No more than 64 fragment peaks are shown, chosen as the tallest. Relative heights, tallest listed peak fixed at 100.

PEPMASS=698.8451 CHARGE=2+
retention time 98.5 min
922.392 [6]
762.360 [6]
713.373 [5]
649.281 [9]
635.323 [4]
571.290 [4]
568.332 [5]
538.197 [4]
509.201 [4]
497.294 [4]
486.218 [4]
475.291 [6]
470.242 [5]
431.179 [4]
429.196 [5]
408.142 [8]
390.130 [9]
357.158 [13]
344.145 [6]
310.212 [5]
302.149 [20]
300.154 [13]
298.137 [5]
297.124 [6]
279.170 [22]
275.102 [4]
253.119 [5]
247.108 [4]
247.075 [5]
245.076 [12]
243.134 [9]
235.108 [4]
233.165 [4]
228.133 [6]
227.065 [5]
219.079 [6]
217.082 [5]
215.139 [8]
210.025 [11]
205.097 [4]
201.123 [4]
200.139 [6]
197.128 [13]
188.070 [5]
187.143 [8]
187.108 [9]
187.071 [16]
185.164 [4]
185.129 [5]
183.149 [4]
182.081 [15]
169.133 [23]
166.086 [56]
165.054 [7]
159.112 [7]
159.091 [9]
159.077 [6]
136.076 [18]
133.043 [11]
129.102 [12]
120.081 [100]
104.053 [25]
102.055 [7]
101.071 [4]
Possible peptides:
  DALEGYIC[Carbamidomethyl]PVLF, 0.99
Error: +0.9 ppm
Explained intensity: 57%
Backbone bonds with an ion: 9 of 11
Protein: Trimeric intracellular cation channel type A (TMEM38A, Q9H6F2)
Location: 238-249
Order taken from the database: D1-A2, P9-V10
Explained peaks: imm(E) at 102.055; imm(F) at 120.081; imm(C(cam)) at 133.043; imm(Y) at 136.076; a2 at 159.077; y1 at 166.086; internal PV-CO at 169.133; internal AL at 185.129; b2 at 187.071; internal PV at 197.128; internal LE-CO at 215.139; internal LE at 243.134; y2 at 279.170; b3 at 300.154; internal PVL at 310.212; internal C[Carbamidomethyl]PV at 357.158; b4 at 429.196; internal IC[Carbamidomethyl]PV at 470.242; y4 at 475.291; b5 at 486.218; y5 at 635.323; b6 at 649.281; b7 at 762.360; b8 at 922.392

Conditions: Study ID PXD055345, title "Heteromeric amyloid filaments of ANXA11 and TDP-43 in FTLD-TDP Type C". Sample from Homo sapiens. The protein sample was treated with chymotrypsin for digestion. Spectra were recorded on Q Exactive Plus using HCD fragmentation.